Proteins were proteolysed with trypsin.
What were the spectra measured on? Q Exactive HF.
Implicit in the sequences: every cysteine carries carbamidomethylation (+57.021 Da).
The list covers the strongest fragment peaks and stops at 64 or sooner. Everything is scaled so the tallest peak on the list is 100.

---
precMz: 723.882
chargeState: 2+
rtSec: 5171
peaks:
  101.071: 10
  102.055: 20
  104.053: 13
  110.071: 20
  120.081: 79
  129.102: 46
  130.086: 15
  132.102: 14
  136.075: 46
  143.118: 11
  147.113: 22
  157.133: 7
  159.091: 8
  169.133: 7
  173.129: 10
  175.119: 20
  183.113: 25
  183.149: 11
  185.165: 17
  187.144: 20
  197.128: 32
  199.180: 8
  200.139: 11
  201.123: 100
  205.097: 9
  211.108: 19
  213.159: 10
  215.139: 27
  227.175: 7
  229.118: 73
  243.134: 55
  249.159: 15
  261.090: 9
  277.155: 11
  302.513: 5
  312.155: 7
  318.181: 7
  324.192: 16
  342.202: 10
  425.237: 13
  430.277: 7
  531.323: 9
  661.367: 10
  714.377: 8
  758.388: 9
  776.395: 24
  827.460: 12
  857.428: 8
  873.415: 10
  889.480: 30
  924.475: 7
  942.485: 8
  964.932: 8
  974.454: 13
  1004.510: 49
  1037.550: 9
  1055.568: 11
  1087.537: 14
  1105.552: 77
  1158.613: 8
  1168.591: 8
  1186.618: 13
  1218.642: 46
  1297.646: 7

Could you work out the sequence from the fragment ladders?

The precursor has m/z 723.882 and charge 2+, which gives a neutral mass of 1445.749 Da.

Starting from water plus a proton (19.018), the y series reads from the C-terminus:
y1 132.102: +113.084 = L/I
y ion 661.367: +529.265 = a stretch that the mass alone does not identify
y ion 776.395: +115.028 = D
y ion 889.480: +113.085 = L/I
y ion 1004.510: +115.030 = D
y ion 1105.552: +101.042 = T
y ion 1218.642: +113.090 = L/I
What remains between the final y ion and the whole peptide (MH+)? 228.11 = possibly D + L/I, or E + V (order not shown)

The b-ion series, read from the N-terminus, with a start of 1.007 (one proton):
b2 229.118: +228.111 = possibly D + L/I, or E + V, or M + P (order not shown)
b3 342.202: +113.084 = L/I
b ion 942.485: +600.283 = a stretch that the mass alone does not identify
b ion 1055.568: +113.083 = L/I
b ion 1186.618: +131.050 = M
From the final b ion to the whole peptide (MH+ minus water): 242.13 = possibly E + L/I, or K + N (order not shown)

Joining the ladders at b 942.485 and y 661.367: 156.09 = R
Joining the ladders at b 1186.618 and y 132.102: 129.04 = E

So far the sequence reads [228.111]LTDLDRLMEL, with masses in place of the unread parts. Mass does not tell L from I, so L stands for either.

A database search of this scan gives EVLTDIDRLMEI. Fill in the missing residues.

EV weighs 228.111, for the gap of 228.111.
The peptide's calculated mass is 1445.744 Da.

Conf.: secure, 99%
Explained peaks: 102.06 = a1+, 104.05 = immonium M, 132.10 = y1+, 185.17 = int. VL-CO, 187.14 = int. LT-CO, 197.13 = int. LT-H2O, 201.12 = a2+, 211.11 = b2-H2O+, 213.16 = int. VL, 215.14 = int. LT, 229.12 = b2+, 243.13 = y2-H2O+, 261.09 = int. ME, 324.19 = b3-H2O+, 342.20 = b3+, 425.24 = b4-H2O+, 661.37 = y5+, 758.39 = y6-H2O+, 776.40 = y6+, 889.48 = y7+, 924.48 = b8-H2O+, 942.49 = b8+, 1004.51 = y8+, 1037.55 = b9-H2O+, 1055.57 = b9+, 1087.54 = y9-H2O+, 1105.55 = y9+, 1158.61 = a10+, 1168.59 = b10-H2O+, 1186.62 = b10+, 1218.64 = y10+, 1297.65 = b11-H2O+